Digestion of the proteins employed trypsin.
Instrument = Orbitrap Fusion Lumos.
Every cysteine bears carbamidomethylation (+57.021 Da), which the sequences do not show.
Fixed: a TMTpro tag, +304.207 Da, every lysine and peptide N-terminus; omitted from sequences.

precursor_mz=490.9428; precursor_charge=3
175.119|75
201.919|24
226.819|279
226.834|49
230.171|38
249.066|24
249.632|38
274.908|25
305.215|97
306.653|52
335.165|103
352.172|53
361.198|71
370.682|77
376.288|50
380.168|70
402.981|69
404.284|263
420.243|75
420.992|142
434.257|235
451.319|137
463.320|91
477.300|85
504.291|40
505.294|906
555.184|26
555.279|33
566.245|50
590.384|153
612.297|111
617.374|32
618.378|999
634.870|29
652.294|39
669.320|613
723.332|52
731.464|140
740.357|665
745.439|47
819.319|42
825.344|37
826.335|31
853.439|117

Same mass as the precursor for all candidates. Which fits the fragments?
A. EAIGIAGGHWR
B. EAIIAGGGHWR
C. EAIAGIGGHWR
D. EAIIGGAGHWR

Answer B: EAIIAGGGHWR. How many b and y ions does each candidate match? 10 for A, 15 for B, 10 for C and 11 for D.

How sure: firm, 99%
Peak annotations: 175.12 = y_1 | 249.63 = y_3++ | 305.22 = tag ion | 306.65 = y_5++ | 335.17 = y_6++ | 361.20 = y_2 | 370.68 = y_7++ | 434.26 = b_1 | 477.30 = a_2 | 505.29 = b_2 | 555.28 = y_4 | 590.38 = a_3 | 612.30 = y_5 | 618.38 = b_3 | 652.29 = y_6-NH3 | 669.32 = y_6 | 723.33 = y_7-NH3 | 731.46 = b_4 | 740.36 = y_7 | 853.44 = y_8